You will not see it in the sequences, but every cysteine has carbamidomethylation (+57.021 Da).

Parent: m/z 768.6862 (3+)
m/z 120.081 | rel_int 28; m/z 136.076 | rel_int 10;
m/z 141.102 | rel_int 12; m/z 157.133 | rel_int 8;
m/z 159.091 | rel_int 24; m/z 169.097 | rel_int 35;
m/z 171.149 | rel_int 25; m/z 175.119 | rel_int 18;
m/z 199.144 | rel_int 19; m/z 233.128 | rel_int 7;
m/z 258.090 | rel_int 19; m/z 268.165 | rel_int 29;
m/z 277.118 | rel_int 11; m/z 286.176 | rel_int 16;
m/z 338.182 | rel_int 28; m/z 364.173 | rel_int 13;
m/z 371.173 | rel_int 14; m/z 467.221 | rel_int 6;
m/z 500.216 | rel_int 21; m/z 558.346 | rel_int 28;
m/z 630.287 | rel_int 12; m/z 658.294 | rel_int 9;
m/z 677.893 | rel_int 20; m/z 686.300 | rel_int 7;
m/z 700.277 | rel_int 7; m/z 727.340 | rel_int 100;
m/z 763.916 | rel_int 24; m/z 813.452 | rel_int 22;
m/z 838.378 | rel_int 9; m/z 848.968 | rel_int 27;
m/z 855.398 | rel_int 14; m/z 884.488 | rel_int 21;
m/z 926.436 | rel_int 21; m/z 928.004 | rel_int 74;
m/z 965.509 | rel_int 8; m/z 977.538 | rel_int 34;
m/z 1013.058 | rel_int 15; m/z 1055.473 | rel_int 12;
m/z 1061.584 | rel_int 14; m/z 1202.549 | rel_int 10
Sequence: VVSMPCLEWFEAQPYEYR
ID confidence: confident
Chemical formula: C106H150N24O30S2
Mass error: -1.0 ppm
Backbone bonds with an ion: 11 of 17
From protein: Transketolase (tkt, P9WG25)
Location: 615-632
Observed mass: 2303.037 Da
Residues the ladder does not order: M4-W9
Peaks accounted for:
y5: 727.34
b3-18: 268.17
imm. F: 120.08
y2: 338.18
a2: 171.15
imm. W: 159.09
internal-PCLE: 500.22
y7: 926.44
internal-PC: 258.09
b2: 199.14
y1: 175.12
b3: 286.18
y6: 855.40
internal-PCL: 371.17
y5^2: 364.17
y8: 1055.47
y4: 630.29
internal-FE: 277.12
y9: 1202.55
imm. Y: 136.08
y6-17: 838.38
y10-17^2: 686.30
y3: 467.22

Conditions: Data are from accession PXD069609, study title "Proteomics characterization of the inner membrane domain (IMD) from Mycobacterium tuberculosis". Biological source: Mycobacterium tuberculosis TBR27. Conditions of this sample: material: inner membrane domain fraction; medium: Middlebrook 7H9 with OADC. The sample was digested using trypsin. The data come from Q Exactive.